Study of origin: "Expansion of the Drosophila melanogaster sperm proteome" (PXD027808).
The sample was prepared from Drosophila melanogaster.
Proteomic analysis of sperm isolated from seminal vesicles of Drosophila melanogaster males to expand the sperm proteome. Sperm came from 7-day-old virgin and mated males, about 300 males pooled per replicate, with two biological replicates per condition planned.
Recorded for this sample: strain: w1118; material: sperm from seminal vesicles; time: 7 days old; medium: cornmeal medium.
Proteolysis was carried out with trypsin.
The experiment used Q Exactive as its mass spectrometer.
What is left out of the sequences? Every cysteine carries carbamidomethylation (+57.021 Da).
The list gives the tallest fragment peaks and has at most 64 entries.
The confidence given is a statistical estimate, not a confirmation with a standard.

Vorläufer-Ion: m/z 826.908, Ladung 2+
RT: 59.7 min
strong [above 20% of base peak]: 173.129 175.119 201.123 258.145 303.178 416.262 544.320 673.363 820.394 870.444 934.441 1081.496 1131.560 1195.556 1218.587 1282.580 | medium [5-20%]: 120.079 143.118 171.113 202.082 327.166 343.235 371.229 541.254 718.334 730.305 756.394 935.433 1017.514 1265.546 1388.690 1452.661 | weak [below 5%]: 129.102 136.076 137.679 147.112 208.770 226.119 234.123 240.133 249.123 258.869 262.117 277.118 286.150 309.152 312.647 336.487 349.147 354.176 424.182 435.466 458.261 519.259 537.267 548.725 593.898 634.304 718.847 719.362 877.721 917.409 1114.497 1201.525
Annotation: 175.119 y1 +R, 303.178 y2 +Q, 416.262 y3 +I, 544.320 y4 +Q, 673.363 y5 +E, 820.394 y6 +M(ox), 934.441 y7 +N, 541.254 y8++ +F, 1195.556 y9 +N, 1282.580 y10 +S, 201.123 b2 +SI, 258.145 b3 +G, 371.229 b4 +L, 458.261 b5 +S, 286.150 y2-NH3, 870.444 y7-CH4SO, 917.409 y7-NH3, 1017.514 y8-CH4SO, 1131.560 y9-CH4SO, 1218.587 y10-CH4SO, 1388.690 y12-CH4SO, 718.334 y12-NH3++, 240.133 b3-H2O, 173.129 a2, 343.235 a4, 143.118 internal IG-CO, 171.113 internal IG, 202.082 internal SN, 234.123 internal NF-CO, 262.117 internal NF, 120.079 imm. F
Interpretation: SIGLSNFNM(ox)EQIQR (firm, 99%)
Chemical formula: C69H113N21O24S
Monoisotopic mass: 1651.7988 Da
Matched intensity: 84%
Cleavages seen: 12 of 13
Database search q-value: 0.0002
Protein: Aldo-keto reductase on Y, isoform D (ARY, D2A6K3)
Organism: Drosophila melanogaster
Precursor neutral mass: 1651.801 Da
Order not fixed by the main ion series: S1-I2